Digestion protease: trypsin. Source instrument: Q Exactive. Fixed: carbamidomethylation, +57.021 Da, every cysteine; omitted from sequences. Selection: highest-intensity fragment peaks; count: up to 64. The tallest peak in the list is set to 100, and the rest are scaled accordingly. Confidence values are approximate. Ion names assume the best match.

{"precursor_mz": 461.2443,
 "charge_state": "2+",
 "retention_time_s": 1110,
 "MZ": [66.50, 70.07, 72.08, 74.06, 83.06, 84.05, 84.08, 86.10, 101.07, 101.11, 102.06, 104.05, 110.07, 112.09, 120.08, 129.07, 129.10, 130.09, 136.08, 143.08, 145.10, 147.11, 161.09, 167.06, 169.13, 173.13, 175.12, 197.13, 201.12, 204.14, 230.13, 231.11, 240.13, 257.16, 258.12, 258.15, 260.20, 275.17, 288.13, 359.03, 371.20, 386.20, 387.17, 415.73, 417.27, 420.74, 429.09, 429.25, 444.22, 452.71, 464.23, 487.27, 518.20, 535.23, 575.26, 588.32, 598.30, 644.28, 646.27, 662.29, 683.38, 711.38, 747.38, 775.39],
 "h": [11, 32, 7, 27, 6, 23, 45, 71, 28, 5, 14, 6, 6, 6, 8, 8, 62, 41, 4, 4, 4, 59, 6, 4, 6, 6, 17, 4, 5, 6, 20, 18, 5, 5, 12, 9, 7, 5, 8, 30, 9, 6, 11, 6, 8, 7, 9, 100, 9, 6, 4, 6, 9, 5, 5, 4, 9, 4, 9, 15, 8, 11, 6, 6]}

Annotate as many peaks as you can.
147.11 is y1 +K | 260.20 is y2 +L | 371.20 is b3 +RVD | 575.26 is b5 +GM[+15.9949] | 288.13 is b5^2+ | 662.29 is b6 +S | 129.10 is y1-H2O | 130.09 is y1-NH3 | 598.30 is b6-CH4SO | 644.28 is b6-H2O | 711.38 is b7-CH4SO | 429.25 is prec-CH4SO^2+ | 72.08 is imm V | 84.08 is imm K-NH3 | 86.10 is imm L/I | 101.11 is imm K | 104.05 is imm M | 112.09 is imm R-NH3

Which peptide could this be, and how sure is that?
1. RVDGM[+15.9949]SLK (0.99)

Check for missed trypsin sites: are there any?
n = 1; after R1.

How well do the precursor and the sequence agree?
That is an error of -1.0 ppm, since the calculated m/z is 461.2448.